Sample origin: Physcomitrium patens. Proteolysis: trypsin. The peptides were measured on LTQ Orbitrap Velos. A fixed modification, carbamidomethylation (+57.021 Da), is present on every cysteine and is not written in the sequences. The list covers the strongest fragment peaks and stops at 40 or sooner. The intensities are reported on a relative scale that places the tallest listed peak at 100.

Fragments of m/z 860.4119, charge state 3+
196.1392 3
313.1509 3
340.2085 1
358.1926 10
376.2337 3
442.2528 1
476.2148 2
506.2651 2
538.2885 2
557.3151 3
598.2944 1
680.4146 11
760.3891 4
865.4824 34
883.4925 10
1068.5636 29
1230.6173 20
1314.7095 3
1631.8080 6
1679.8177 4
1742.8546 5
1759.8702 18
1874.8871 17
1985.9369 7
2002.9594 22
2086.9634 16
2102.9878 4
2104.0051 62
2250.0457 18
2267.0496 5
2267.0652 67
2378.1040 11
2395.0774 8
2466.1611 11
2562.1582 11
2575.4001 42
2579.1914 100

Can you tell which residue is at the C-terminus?
Arginine, symbol R.

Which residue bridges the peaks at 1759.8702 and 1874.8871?
The observed gap, 115.0169, agrees with the residue mass of aspartate (D), 115.0269.

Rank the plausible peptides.
[Acetyl]-AAQYTQDQSTEFRPELDEPRR [99%]

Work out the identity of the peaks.
y4 at 557.3151; y8^2+ at 506.2651; y13 at 1631.8080; y14 at 1759.8702; y15 at 1874.8871; y16 at 2002.9594; y17 at 2104.0051; y18 at 2267.0652; y20 at 2466.1611; b3 at 313.1509; b4 at 476.2148; y14-NH3 at 1742.8546; y16-NH3 at 1985.9369; y17-NH3 at 2086.9634; y18-NH3 at 2250.0457; y19-NH3 at 2378.1040

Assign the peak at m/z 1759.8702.
That peak, m/z 1759.8702, is y14: the last 14 residues (QSTEFRPELDEPRR), charge 1+.

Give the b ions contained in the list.
b3 and b4.

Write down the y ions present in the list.
y4, y8, y13, y14, y15, y16, y17, y18 and y20.